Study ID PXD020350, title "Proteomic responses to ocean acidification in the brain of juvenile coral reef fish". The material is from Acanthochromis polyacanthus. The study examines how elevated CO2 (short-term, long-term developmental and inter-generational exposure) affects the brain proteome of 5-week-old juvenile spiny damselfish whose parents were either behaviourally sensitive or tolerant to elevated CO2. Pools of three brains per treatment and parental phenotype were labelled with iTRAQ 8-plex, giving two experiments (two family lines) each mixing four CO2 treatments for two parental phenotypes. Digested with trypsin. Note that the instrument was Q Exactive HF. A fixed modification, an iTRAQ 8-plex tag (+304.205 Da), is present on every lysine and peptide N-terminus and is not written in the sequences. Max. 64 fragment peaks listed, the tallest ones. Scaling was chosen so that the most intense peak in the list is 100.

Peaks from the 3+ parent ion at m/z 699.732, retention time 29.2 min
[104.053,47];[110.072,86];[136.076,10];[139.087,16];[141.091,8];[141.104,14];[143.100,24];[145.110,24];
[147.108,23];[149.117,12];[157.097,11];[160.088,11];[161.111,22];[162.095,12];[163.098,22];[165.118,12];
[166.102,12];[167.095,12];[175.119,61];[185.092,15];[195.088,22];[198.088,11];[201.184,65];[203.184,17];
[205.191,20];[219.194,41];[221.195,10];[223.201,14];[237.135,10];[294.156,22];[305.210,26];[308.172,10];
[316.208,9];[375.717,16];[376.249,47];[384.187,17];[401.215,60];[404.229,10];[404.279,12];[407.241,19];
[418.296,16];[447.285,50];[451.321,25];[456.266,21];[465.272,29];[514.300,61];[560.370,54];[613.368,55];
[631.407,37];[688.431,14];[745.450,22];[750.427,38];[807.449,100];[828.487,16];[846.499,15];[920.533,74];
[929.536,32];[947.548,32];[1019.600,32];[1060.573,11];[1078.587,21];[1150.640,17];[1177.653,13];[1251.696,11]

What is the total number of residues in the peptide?
18 residues.

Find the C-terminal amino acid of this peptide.
It is arginine (R).

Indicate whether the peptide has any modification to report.
No, none to report.

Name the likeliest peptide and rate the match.
AALAGGTTMVIGHVLPER (confident)

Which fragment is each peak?
104.053 (M immonium), 110.072 (H immonium), 167.095 (GH-CO internal), 175.119 (y(1)), 195.088 (GH internal), 237.135 (HV internal), 294.156 (GHV internal), 308.172 (IGH internal), 375.717 (y(6)(2+)), 376.249 (b(1)), 384.187 (y(3)-NH3), 401.215 (y(3)), 404.229 (y(7)(2+)), 407.241 (VIGH internal), 447.285 (b(2)), 514.300 (y(4)), 560.370 (b(3)), 613.368 (y(5)), 631.407 (b(4)), 688.431 (b(5)), 745.450 (b(6)), 750.427 (y(6)), 807.449 (y(7)), 828.487 (b(7)-H2O), 846.499 (b(7)), 920.533 (y(8)), 929.536 (b(8)-H2O), 947.548 (b(8)), 1019.600 (y(9)), 1060.573 (b(9)-H2O), 1078.587 (b(9)), 1150.640 (y(10)), 1177.653 (b(10)), 1251.696 (y(11))

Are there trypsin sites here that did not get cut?
No site was missed.

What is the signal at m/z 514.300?
The ion y(4) accounts for m/z 514.300: the last 4 residues (LPER), charge 1+.